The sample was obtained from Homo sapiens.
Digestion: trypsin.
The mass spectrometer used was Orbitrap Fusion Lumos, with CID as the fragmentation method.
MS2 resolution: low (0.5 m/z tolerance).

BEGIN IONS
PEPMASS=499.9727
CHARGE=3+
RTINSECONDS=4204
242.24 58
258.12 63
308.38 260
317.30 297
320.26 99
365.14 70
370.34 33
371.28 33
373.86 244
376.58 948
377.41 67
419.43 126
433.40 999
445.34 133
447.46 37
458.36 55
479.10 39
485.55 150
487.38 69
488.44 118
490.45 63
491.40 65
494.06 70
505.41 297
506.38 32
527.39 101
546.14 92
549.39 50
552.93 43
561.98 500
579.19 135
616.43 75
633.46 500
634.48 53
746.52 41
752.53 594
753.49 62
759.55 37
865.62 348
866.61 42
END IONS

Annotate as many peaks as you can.
317.30: y3^2+ | 320.26: b4^2+ | 373.86: y4^2+ | 376.58: b5^2+ or y1 | 433.40: b6^2+ | 445.34: b2 | 479.10: y6^2+ | 487.38: y2-H2O | 488.44: b7-H2O^2+ or y2-NH3 | 505.41: y2 | 506.38: y2 isotope | 527.39: y7^2+ | 552.93: b8-H2O^2+ | 561.98: b8^2+ | 616.43: y3-NH3 | 633.46: y3 | 634.48: y3 isotope | 746.52: y4 | 752.53: b5 | 753.49: b5 isotope | 865.62: b6 | 866.61: b6 isotope

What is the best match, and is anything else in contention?
- [TMT6plex]-TNPPLIQEK[TMT6plex] (prob. 0.99)

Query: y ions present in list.
y2, y3, y4, y6 and y7.

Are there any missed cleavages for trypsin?
No missed sites.

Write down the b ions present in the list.
b2, b4, b5, b6 and b8.

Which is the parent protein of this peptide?
Eukaryotic translation initiation factor 4 gamma 2 (EIF4G2, P78344), residues 521 to 529.